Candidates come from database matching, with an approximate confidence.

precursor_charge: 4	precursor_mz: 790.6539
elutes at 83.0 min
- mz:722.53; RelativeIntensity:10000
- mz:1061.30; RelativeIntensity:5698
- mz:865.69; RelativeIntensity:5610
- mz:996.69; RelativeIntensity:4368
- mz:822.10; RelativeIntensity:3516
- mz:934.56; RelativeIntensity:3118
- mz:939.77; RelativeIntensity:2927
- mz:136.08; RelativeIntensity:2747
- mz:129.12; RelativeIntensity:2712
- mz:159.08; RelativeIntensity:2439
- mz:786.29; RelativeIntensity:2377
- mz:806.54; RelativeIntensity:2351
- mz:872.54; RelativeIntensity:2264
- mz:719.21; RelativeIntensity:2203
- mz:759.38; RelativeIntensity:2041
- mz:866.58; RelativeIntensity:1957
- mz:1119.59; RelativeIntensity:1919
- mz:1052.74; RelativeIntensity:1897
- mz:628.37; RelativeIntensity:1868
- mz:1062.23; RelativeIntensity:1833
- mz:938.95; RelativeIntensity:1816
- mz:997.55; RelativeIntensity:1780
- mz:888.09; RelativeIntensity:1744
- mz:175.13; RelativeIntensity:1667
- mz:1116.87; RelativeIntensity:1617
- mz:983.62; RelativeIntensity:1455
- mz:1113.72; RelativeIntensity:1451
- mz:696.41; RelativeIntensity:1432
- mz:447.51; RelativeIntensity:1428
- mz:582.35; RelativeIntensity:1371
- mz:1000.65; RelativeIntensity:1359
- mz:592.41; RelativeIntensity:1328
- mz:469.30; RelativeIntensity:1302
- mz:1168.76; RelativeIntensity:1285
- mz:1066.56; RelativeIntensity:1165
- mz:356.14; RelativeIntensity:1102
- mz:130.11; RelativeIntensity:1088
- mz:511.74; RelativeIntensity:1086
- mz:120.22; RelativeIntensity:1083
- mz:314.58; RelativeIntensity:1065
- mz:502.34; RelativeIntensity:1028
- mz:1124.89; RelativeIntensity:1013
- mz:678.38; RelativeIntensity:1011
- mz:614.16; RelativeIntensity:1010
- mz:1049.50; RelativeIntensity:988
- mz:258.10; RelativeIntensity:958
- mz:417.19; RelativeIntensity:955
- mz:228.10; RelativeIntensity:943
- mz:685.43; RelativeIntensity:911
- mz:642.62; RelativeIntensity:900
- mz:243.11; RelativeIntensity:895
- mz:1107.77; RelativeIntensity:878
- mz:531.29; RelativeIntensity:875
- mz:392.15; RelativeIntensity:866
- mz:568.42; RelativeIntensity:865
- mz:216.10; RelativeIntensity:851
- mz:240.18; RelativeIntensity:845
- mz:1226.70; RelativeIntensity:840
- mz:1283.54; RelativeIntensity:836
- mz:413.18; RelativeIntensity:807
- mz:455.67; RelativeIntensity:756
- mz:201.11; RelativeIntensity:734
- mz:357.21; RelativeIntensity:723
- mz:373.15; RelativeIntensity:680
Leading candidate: FAHLLNQSQEDFSAESELLKLQEEVVR
Match probability: 99%
Calculated monoisotopic mass: 3158.5884 Da; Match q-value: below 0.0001; Neutral mass: 3158.586 Da; Order taken from the database: F1-H3, Q7-Q9, A14-E17, L21-E23
Explained peaks:
y1: 175.13
b2-H2O: 201.11
b3: 356.14
y3: 373.15
b4: 469.30
y4: 502.34
b5: 582.35
y10(2+) or y5-NH3: 614.16
b11(2+): 642.62
b6-H2O or y11(2+): 678.38
b6: 696.41
y6 or b13(2+): 759.38
y14(2+): 822.10
y15(2+): 865.69
y7: 872.54
y16(2+): 938.95
y8-NH3: 983.62
y17(2+): 996.69
y8: 1000.65
y18(2+): 1061.30
y9: 1113.72
y20(2+) or b10: 1168.76
y10: 1226.70
b11: 1283.54

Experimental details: Source species: Mus musculus. Experimental condition: strain: TX1072 female embryonic stem cell line or derived clone; material: embryonic stem cell nuclear extract; extract: anti-FLAG immunoprecipitation, on-bead digest. The peptides come from proteins digested with trypsin. MS instrument: Orbitrap Fusion | fragmentation: HCD. Fragment tolerance: 0.5 m/z.